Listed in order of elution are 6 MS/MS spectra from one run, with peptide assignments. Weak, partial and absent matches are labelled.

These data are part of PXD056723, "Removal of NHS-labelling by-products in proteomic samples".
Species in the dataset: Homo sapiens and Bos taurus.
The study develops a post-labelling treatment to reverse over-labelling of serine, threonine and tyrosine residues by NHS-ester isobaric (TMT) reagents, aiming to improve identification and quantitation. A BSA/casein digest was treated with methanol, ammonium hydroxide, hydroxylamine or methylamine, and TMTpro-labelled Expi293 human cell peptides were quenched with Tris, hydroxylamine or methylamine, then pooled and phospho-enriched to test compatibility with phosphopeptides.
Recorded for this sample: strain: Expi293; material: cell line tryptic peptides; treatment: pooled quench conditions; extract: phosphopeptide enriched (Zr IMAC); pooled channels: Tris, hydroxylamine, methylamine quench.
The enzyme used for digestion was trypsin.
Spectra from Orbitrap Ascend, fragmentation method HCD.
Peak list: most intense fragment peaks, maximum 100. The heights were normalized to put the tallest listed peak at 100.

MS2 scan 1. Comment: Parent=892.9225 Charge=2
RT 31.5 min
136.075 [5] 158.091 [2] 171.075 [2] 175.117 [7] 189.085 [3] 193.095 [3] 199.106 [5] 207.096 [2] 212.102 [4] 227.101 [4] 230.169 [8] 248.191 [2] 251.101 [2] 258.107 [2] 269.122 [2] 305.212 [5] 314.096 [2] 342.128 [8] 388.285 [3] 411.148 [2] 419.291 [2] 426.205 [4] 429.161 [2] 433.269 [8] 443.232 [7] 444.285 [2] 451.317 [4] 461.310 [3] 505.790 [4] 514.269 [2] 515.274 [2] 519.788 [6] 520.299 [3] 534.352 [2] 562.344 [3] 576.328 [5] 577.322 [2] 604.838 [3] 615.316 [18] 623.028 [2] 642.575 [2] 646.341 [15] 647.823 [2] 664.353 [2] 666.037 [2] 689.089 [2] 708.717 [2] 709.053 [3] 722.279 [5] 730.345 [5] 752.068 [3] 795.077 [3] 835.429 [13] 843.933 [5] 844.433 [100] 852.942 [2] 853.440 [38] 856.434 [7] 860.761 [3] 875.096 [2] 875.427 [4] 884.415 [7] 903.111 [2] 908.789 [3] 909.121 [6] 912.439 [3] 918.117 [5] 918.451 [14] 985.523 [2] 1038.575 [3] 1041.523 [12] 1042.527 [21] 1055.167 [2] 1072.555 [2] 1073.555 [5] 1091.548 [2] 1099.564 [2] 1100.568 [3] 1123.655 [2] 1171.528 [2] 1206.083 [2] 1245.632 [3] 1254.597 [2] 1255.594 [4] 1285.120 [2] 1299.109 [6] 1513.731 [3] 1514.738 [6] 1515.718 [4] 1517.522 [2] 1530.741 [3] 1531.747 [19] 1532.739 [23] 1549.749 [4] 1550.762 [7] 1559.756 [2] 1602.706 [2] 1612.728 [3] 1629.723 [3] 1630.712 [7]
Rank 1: (+304.21)-QSGS(+79.97)PTLDTAPNGR, probability 98%
Residues the ladder does not order: P5-L7, P11-G13
Marked peaks:
  158.091 y1-NH3
  175.117 y1
  269.122 internal PNG
  305.212 cleaved tag
  426.205 y4-NH3
  433.269 b1
  443.232 y4
  514.269 y5
  520.299 b2
  577.322 b3
  615.316 y6
  646.341 b4-H3PO4
  730.345 y7
  843.933 precursor-H3PO4++
  844.433 b6-H3PO4
  884.415 precursor-NH3++
  1041.523 y10
  1072.555 b8-H3PO4
  1254.597 y13-H3PO4

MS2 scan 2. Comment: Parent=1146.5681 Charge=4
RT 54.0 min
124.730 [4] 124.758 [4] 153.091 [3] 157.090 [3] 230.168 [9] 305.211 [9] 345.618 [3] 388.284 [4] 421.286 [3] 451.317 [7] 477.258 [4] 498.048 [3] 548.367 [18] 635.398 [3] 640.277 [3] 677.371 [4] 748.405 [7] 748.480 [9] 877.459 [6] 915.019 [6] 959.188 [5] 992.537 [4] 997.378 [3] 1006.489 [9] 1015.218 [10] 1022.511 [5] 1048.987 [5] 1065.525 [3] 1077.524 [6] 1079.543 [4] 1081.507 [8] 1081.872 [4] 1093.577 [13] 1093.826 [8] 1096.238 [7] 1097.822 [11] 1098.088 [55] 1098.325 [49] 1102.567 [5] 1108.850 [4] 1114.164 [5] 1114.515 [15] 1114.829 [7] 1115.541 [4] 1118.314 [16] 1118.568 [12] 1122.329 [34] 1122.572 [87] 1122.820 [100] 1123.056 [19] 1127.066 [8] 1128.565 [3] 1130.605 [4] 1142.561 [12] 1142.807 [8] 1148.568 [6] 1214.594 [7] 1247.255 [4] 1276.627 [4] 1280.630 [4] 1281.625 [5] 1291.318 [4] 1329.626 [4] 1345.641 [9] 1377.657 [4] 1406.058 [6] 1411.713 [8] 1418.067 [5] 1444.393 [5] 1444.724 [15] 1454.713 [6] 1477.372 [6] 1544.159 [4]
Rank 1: (+304.21)-GDVTAEEAAGAS(+79.97)PAK(+304.21)ANGQENGHVK(+304.21)S(+79.97)NGDLSPK(+304.21), probability 90%
From protein: MARCKS-related protein (MARCKSL1, P49006)
Residues the ladder does not order: G1-D2, V3-T4, G10-A11, S12-P13, A14-K15, A16-D29
Marked peaks:
  305.211 cleaved tag
  451.317 y1
  477.258 b2
  548.367 y2
  635.398 y3
  677.371 b4
  748.405 b5
  748.480 y4
  877.459 b6
  915.019 y12-H3PO4++
  1006.489 b7
  1015.218 y20+++
  1022.511 b15++
  1077.524 b8
  1148.568 b9
  1276.627 b11
  1345.641 b12-H3PO4

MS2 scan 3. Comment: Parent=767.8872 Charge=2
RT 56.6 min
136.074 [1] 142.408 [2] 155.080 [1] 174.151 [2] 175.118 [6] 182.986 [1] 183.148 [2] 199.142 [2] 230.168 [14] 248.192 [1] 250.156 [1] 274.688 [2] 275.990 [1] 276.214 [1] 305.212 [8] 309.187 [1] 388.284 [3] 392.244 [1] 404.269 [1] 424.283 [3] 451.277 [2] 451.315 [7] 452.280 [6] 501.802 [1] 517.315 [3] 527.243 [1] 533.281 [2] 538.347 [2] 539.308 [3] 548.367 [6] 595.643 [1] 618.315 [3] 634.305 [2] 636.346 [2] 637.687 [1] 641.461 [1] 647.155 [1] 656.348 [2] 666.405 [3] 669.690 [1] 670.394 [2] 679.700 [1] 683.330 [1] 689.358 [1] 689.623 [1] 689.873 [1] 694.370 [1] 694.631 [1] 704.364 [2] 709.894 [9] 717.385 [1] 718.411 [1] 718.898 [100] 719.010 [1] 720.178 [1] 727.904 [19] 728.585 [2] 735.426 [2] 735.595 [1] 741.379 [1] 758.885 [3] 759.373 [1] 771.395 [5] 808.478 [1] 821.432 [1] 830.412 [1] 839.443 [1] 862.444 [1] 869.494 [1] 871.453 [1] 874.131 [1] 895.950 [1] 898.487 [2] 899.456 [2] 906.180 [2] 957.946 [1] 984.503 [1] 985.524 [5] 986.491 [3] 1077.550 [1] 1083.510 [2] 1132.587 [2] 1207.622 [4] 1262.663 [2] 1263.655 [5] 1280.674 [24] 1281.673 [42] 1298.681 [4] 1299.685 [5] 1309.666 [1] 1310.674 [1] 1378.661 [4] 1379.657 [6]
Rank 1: (+304.21)-FSYS(+79.97)QSK(+304.21), probability 95%
Residues the ladder does not order: Y3-S4
Marked peaks:
  136.074 immonium Y
  305.212 cleaved tag
  424.283 a1
  451.315 y1
  452.280 b1
  538.347 y2
  539.308 b2
  666.405 y3
  718.898 precursor-H3PO4++
  735.426 y4-H3PO4
  758.885 precursor-H2O++
  759.373 precursor-NH3++
  771.395 b4-H3PO4
  898.487 y5-H3PO4
  899.456 b5-H3PO4
  985.524 y6-H3PO4
  986.491 b6-H3PO4
  1083.510 y6

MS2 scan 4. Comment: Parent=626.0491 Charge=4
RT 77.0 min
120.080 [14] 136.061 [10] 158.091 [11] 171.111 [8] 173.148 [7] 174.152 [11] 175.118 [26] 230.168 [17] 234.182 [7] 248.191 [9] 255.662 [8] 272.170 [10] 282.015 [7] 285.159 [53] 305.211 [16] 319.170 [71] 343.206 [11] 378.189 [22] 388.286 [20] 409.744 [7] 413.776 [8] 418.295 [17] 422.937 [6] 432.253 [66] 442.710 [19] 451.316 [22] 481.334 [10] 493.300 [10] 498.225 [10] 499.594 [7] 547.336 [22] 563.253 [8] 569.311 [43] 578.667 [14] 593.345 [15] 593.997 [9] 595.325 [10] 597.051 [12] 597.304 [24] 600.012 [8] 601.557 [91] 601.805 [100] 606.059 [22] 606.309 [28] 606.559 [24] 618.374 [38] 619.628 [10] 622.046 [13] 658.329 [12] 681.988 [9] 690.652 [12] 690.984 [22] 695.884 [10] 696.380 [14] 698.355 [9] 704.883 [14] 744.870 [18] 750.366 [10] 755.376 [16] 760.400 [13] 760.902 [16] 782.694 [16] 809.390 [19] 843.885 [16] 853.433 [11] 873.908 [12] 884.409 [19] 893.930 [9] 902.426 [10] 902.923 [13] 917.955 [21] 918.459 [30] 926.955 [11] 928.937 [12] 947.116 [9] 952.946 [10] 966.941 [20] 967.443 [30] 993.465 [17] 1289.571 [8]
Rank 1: (+304.21)-LEAVTARS(+79.97)FEEEGEHLGSR, probability 75%; (+304.21)-LEAVT(+79.97)ARSFEEEGEHLGSR, probability 25%
From protein: Oxysterol-binding protein-related protein 1 (OSBPL1A, Q9BXW6)
Marked peaks (first sequence):
  120.080 immonium F
  158.091 y1-NH3
  171.111 internal AV
  175.118 y1
  285.159 y5++
  305.211 cleaved tag
  319.170 y3
  378.189 y7++
  418.295 b1
  432.253 y4
  442.710 y8++
  498.225 y9-H2O++
  547.336 b2
  569.311 y5
  601.557 precursor-H3PO4++++
  601.805 precursor-H3PO4++++ isotope
  618.374 b3
  690.652 b15+++
  690.984 b15+++ isotope
  695.884 b10-H3PO4++
  696.380 b10-H3PO4++ isotope
  698.355 y6
  744.870 b10++
  755.376 y7
  760.400 b11-H3PO4++
  760.902 b11-H3PO4++ isotope
  809.390 b11++
  843.885 y15-H3PO4++
  853.433 b13-H3PO4++
  873.908 b12++
  884.409 y8
  902.426 b13++
  902.923 b13++ isotope
  917.955 b14-H3PO4++
  918.459 b14-H3PO4++ isotope
  928.937 y17-H3PO4++
  966.941 b14++
  967.443 b14++ isotope
  993.465 y18-H3PO4++
  1289.571 y11

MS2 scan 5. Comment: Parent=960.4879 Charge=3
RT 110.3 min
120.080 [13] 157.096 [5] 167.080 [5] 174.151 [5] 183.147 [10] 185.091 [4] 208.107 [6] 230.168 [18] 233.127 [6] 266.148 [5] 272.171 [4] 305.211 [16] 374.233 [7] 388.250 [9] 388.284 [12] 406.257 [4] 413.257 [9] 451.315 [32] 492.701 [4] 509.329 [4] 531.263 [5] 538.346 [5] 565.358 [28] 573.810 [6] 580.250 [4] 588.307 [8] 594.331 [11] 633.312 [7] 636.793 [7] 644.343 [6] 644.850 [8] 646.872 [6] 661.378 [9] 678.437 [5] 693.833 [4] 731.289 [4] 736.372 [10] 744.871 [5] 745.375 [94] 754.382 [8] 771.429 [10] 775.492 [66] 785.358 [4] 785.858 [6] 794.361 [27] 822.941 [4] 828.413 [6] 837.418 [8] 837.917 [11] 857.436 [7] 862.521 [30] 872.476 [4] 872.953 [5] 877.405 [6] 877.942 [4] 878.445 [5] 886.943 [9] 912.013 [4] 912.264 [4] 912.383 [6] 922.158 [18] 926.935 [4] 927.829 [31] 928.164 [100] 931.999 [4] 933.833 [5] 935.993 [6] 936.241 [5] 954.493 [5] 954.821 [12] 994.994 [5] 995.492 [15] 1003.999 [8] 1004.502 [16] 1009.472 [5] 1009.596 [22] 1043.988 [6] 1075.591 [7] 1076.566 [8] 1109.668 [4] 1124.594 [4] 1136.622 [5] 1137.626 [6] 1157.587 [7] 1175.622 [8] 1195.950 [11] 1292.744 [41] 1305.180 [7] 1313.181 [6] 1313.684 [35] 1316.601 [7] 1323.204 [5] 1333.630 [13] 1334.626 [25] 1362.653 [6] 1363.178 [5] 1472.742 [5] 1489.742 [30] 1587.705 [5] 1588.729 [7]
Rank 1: (+304.21)-S(+79.97)GSDRNSAILSDPSVFSPLNK(+304.21), probability 55%; (+304.21)-SGS(+79.97)DRNSAILSDPSVFSPLNK(+304.21), probability 20%; (+304.21)-SGS(+79.97)DRNSALLSDPSVFSPLNK(+304.21), probability 20%
Marked peaks (first sequence):
  120.080 immonium F
  157.096 internal PS-CO
  167.080 internal PS-H2O
  185.091 internal PS
  305.211 cleaved tag
  388.250 y4++
  451.315 y1
  492.701 b6-NH3++
  531.263 b8-H3PO4++
  565.358 y2
  580.250 b8++
  633.312 b4-H3PO4
  636.793 b9++
  644.343 b10-H3PO4++
  644.850 b10-H3PO4++ isotope
  646.872 y9++
  678.437 y3
  731.289 b4
  745.375 b12-H3PO4++
  775.492 y4
  785.358 b12-H2O++
  785.858 b12-H2O++ isotope
  794.361 b12++
  837.418 b14-H3PO4++
  837.917 b14-H3PO4++ isotope
  862.521 y5
  877.405 b14-H2O++
  886.943 b15-H3PO4++
  926.935 b15-H2O++
  927.829 precursor-H3PO4+++
  954.493 precursor-H2O+++
  954.821 precursor-NH3+++
  1003.999 b17-H3PO4++
  1004.502 b17-H3PO4++ isotope
  1009.472 b16++
  1009.596 y6
  1043.988 b17-H2O++
  1292.744 y9
  1489.742 b12-H3PO4
  1587.705 b12

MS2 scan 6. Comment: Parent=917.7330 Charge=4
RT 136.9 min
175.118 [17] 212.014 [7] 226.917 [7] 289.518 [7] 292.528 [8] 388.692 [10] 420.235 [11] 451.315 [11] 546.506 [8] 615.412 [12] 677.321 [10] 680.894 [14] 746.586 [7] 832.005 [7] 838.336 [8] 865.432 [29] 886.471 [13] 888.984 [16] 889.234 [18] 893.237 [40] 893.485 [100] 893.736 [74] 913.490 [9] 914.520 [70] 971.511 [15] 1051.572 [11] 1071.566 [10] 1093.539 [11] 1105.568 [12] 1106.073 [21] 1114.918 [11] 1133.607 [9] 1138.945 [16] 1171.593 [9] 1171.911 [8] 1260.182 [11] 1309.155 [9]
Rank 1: (+304.21)-DMGSVALDAGTAK(+304.21)DSLS(+79.97)PVLHPSDLILTR, probability 60%; (+304.21)-DMGSVALDAGTAK(+304.21)DS(+79.97)LSPVLHPSDLILTR, probability 25%
From protein: GPN-loop GTPase 1 (GPN1, Q9HCN4)
Marked peaks (first sequence):
  175.118 y1
  420.235 b1
  615.412 y5
  677.321 b4-H2O
  680.894 y12++
  865.432 b6
  893.237 precursor-H3PO4++++
  893.485 precursor-H3PO4++++ isotope
  893.736 precursor-H3PO4++++ 2nd isotope
  913.490 b13++
  914.520 y8
  1051.572 y9
  1093.539 b8
  1105.568 b17-H3PO4++
  1106.073 b17-H3PO4++ isotope
  1260.182 b20-H3PO4++
  1309.155 b20++